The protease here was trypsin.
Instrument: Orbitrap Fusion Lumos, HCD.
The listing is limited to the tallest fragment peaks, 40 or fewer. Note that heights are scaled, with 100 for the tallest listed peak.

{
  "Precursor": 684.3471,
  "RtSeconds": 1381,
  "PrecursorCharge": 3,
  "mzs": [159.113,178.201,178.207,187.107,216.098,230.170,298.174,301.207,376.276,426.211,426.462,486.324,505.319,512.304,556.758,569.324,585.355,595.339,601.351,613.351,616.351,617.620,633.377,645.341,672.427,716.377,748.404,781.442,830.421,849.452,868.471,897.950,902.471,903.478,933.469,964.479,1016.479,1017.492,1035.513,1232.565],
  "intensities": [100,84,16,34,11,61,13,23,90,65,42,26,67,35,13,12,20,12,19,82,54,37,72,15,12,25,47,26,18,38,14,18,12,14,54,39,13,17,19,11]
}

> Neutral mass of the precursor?
Result 2050.019 Da; calc: (m/z − 1.00728) × 3.

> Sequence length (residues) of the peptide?
Length: 15 residues.

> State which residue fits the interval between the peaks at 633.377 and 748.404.
The two peaks differ by 115.027; this matches aspartate (D), residue mass 115.027.

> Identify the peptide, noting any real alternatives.
#1 SVAGK[TMT6plex]DDNADTDQEK[TMT6plex], 0.99

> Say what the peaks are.
a2 159.113, b2 187.107, whole tag 230.170, y1 376.276, internal AGK[TMT6plex] 486.324, y2 505.319, internal AGK[TMT6plex]D 601.351, y3-NH3 616.351, y3 633.377, internal GK[TMT6plex]DD 645.341, b5 672.427, y4 748.404, y5 849.452, b7 902.471, y6 964.479, y7 1035.513

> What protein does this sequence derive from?
Kinesin-like protein KIF21A (Kif21a, Q9QXL2), residues 571 to 585.

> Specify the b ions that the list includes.
b2, b5 and b7.